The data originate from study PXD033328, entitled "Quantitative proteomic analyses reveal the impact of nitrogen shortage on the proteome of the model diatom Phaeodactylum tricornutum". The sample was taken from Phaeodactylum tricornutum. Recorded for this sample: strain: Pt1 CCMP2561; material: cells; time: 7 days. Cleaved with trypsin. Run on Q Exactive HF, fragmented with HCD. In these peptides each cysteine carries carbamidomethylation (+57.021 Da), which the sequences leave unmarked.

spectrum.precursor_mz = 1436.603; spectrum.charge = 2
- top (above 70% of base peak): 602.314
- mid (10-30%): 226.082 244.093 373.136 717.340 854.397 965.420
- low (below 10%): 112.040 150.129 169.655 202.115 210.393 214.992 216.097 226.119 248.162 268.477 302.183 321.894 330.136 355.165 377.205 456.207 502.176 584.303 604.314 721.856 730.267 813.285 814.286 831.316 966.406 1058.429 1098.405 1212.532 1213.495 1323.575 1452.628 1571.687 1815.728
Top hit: (ac)-SNEENNTNIDETQETEQHDPQETK
Match confidence: 0.99
Lower-ranked matches: nothing close
Monoisotopic mass: 2871.1915 Da; Cleavages seen: 12 of 23; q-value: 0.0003; From protein: Uncharacterized protein (PHATRDRAFT_50366, B7GDW4); Location: 2-25; Species: Phaeodactylum tricornutum; Observed mass: 2871.191 Da
Assignments:
- 216.097: a2
- 226.082: b2-H2O
- 226.119: internal PQ
- 244.093: b2
- 248.162: y2
- 373.136: b3
- 377.205: y3
- 456.207: internal PQET
- 502.176: b4
- 584.303: y5-H2O
- 602.314: y5
- 717.340: y6
- 730.267: b6
- 814.286: b7-NH3
- 831.316: b7
- 854.397: y7
- 965.420: y8-NH3
- 1058.429: b9
- 1212.532: y10
- 1323.575: y11-H2O
- 1452.628: y12-NH3